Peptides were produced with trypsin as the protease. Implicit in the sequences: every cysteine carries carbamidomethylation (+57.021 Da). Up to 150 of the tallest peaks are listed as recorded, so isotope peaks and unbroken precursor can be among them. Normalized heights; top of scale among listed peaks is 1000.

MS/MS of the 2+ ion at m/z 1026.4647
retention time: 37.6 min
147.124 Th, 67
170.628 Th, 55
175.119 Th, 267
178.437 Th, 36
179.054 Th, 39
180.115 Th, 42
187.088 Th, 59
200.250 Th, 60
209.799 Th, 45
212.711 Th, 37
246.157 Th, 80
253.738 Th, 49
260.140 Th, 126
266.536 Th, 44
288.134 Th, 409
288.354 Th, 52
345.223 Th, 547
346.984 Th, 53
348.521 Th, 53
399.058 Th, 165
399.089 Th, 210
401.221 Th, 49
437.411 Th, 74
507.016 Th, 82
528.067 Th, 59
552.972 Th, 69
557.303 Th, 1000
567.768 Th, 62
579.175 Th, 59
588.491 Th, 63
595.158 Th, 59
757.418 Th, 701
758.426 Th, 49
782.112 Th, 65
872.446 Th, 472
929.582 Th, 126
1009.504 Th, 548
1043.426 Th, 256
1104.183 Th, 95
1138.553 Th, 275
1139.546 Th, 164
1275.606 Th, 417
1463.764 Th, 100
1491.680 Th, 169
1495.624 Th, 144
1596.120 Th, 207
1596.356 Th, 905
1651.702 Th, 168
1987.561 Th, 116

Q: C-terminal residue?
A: Arginine, i.e. R.

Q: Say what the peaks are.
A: [(175.119, "y1"), (246.157, "y2"), (345.223, "y3"), (557.303, "y5"), (757.418, "y7"), (872.446, "y8"), (1009.504, "y9"), (1138.553, "y10"), (1275.606, "y11"), (1491.680, "y13"), (1651.702, "y14"), (288.134, "b2"), (401.221, "b3"), (1043.426, "b8"), (1495.624, "b12"), (260.140, "a2"), (758.426, "y7 isotope"), (1139.546, "y10 isotope")]

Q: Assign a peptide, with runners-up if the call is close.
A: TWICSEHEHDTVPDVAR
Reliability: confident, 99%

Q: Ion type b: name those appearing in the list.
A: b2, b3, b8 and b12.

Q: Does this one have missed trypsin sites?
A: Missed cleavages: none.

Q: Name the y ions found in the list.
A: y1, y2, y3, y5, y7, y8, y9, y10, y11, y13 and y14.